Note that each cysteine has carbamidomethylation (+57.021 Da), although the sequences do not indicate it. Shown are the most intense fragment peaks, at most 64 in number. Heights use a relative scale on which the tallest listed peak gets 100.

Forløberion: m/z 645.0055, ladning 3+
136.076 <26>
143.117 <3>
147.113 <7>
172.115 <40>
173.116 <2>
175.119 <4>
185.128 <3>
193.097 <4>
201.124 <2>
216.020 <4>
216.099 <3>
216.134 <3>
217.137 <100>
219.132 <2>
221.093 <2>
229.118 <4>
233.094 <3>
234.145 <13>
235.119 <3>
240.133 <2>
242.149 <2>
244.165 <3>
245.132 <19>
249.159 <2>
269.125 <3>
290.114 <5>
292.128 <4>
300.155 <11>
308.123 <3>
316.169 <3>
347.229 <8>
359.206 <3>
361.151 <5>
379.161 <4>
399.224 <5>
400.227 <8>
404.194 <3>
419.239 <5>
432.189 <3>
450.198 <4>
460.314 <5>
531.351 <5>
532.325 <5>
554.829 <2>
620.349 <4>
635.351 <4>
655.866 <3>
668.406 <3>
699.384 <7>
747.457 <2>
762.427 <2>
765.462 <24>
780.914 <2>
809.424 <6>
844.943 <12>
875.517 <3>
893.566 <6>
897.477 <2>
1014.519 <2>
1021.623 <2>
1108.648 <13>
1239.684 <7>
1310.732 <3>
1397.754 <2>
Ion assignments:
136.076 Imm-Y
147.113 y1
185.128 internal IA
193.097 internal GY-CO
201.124 internal LS
216.099 internal SQ
216.134 y2-H2O
217.137 a2
221.093 internal GY
234.145 y2
235.119 internal PH
242.149 internal IAG
245.132 b2
290.114 internal GYS-H2O
292.128 internal AGY
308.123 internal GYS
316.169 b3
347.229 y3
379.161 internal AGYS
419.239 internal PHAL
460.314 y4
531.351 y5
532.325 internal PHALL
554.829 y10++
620.349 y11++
655.866 y12++
668.406 y6
699.384 y13++
747.457 y7-H2O
765.462 y7
780.914 y14++
809.424 y15++
844.943 y16++
1021.623 y9
1108.648 y10
1239.684 y11
1310.732 y12
1397.754 y13
Putative IDs:
  MIAGYSAMSQKPHALLSK (very high)
Elemental formula: C85H141N23O24S2
Share of listed intensity explained: 71%
Backbone bonds with an ion: 15 of 17
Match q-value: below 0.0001
Order not fixed by the main ion series: M1-I2, Q10-K11

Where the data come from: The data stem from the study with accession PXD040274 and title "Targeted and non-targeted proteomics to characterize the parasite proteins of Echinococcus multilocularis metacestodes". Sample species: Echinococcus multilocularis. Conditions of this sample: material: metacestode vesicle tissue; method: nanoLC C18, Q Exactive, data-dependent label-free. Proteins were subjected to digestion with trypsin. The data were collected using HCD fragmentation.